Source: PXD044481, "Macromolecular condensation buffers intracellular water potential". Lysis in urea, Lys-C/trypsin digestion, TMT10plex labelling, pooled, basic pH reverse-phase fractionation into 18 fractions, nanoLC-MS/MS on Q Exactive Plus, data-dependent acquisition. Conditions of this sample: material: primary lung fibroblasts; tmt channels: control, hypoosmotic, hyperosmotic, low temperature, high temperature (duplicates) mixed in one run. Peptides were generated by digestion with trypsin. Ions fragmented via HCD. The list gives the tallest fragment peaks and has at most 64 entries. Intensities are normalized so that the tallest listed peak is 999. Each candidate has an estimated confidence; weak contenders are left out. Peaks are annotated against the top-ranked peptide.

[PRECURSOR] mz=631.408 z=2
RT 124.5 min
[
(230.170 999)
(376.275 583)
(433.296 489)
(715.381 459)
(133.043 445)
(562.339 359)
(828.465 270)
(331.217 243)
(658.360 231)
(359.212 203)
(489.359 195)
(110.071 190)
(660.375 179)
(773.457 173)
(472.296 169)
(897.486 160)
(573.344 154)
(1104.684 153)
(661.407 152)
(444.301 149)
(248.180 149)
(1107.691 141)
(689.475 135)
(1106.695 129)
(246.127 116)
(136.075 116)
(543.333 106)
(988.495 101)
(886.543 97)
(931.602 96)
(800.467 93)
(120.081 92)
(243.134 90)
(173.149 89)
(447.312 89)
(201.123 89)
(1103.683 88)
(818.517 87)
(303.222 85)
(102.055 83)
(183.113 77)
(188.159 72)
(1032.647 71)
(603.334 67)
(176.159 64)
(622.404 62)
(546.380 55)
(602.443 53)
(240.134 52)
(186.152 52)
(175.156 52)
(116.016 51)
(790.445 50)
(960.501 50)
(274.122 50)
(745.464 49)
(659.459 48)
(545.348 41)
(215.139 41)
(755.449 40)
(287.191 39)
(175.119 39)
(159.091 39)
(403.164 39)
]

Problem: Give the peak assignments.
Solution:
y1 376.275
y2 489.359
y3 602.443
y4 689.475
y5 818.517
y6 931.602
b1 331.217
b2 444.301
b3 573.344
b4 660.375
b5 773.457
b6 886.543
b5-18 755.449
a1 303.222
a3 545.348
a5 745.464
precursor-18^2 622.404
Imm-E 102.055
intact tag 230.170

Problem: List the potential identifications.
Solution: [+229.1629]-TLESLLK[+229.1629] (very strong)

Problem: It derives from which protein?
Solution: Sphingomyelin phosphodiesterase (Smpd1, Q04519), residues 254 to 260.

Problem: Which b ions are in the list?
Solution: b1, b2, b3, b4, b5 and b6.

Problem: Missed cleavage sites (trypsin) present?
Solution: Missed sites: 0.

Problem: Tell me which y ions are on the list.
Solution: y1, y2, y3, y4, y5 and y6.